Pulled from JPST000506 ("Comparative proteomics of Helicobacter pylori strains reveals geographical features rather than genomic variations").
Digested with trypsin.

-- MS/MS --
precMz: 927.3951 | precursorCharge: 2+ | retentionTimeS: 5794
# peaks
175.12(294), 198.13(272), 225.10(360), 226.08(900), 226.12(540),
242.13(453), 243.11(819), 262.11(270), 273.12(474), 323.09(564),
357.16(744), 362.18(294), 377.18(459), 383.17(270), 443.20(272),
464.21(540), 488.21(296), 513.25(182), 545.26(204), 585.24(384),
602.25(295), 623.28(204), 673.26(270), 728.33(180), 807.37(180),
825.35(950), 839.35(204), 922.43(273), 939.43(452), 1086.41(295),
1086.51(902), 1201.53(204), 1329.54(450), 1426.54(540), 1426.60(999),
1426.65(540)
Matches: {"NQNAPQDFNPYTSSDR": 0.99}
Modified residues: none | Molecular formula: C77H112N24O30 | Monoisotopic mass: 1852.7976 Da | Error: -11.8 ppm | Bonds covered: 10 of 15 | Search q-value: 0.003 | Observed mass: 1852.776 Da | Peptide ends: one end was not made by the enzyme | Stretches of unproven order: N1-Q2, P5-Q6, N9-P10, Y11-T12, S14-D15
Peak assignments: 175.12: y1 | 377.18: y3 | 464.21: y4 | 728.33: y6 | 939.43: y8 | 1086.51: y9 | 1201.53: y10 | 1426.65: y12 | 243.11: b2 | 357.16: b3 | 273.12: y2-NH3 | 807.37: y7-H2O | 225.10: b2-H2O | 226.08: b2-NH3 | 362.18: internal PYT